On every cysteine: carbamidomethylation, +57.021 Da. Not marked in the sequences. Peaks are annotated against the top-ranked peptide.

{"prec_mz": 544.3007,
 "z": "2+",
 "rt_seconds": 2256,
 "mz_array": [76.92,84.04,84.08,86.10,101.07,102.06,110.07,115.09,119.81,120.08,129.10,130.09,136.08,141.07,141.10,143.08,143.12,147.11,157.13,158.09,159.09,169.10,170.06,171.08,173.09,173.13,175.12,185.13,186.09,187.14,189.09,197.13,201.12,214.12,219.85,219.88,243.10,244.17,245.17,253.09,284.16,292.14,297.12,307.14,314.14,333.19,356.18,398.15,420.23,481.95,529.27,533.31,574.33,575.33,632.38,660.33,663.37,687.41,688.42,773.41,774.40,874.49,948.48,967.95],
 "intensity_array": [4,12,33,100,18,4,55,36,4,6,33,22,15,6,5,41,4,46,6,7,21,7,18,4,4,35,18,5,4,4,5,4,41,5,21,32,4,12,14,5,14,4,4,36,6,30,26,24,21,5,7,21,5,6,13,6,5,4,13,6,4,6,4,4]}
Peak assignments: 147.11 is y1; 307.14 is y2; 420.23 is y3; 533.31 is y4; 632.38 is y5; 874.49 is y7; 143.08 is b2; 214.12 is b3; 129.10 is y1-H2O; 130.09 is y1-NH3; 115.09 is a2; 314.14 is internal-ANQ; 84.04 is immonium Q-NH3; 84.08 is immonium K-NH3; 86.10 is immonium L/I; 101.07 is immonium Q
Candidate peptides:
  AAANQVIICK (secure, 99%)
Modifications: only the fixed ones
Chemical formula: C46H82N14O14S
Calculated monoisotopic mass: 1086.5856 Da
Mass error: +1.2 ppm
Intensity explained: 45%
Cleavages seen: 7 of 9
Source protein: FK506-binding protein 59 (Fkbp59, Q9VL78)
Species: Drosophila melanogaster
Observed mass: 1086.587 Da
Order not shown by the fragments: N4-Q5

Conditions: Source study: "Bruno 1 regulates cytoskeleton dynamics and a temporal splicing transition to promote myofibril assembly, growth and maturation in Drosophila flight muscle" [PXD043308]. Sample organism: Drosophila melanogaster. Conditions of this sample: material: flight muscle. Proteolysis: trypsin. The spectra come from Q Exactive HF, and fragmentation was by HCD.